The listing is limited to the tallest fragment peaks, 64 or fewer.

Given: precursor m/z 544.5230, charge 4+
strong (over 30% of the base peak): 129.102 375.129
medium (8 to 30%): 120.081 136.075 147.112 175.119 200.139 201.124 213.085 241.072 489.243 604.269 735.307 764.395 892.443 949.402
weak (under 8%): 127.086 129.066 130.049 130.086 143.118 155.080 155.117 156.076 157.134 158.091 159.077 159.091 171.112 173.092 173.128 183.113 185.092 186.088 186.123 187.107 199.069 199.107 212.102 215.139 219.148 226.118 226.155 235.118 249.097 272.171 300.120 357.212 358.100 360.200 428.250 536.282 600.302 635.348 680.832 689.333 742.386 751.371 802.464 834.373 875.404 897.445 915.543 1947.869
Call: AKLDPDSAKTAKDVMDENAR - confident, 99%
Calculated mass: 2174.0637 Da
Intensity explained: 25%
Order not fixed by the main ion series: A1-K2, L3-D4, P5-A8, K9-K12, N18-A19
Ions assigned:
| m/z | ion |
|---|---|
| 158.091 | y1-NH3 |
| 175.119 | y1 |
| 183.113 | b2-NH3 |
| 200.139 | b2 |
| 300.120 | internal PDS |
| 357.212 | internal KLD |
| 360.200 | y3 |
| 428.250 | b4 |
| 489.243 | y4 |
| 600.302 | internal PDSAKT |
| 604.269 | y5 |
| 680.832 | y12-NH3++ |
| 689.333 | y12++ |
| 735.307 | y6 |
| 834.373 | y7 |
| 949.402 | y8 |

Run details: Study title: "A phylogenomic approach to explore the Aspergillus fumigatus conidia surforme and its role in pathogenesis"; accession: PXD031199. Conditions of this sample: material: conidial surface peptides (trypsin shaving); medium: potato dextrose agar. Enzyme: trypsin. Spectra from Q Exactive HF.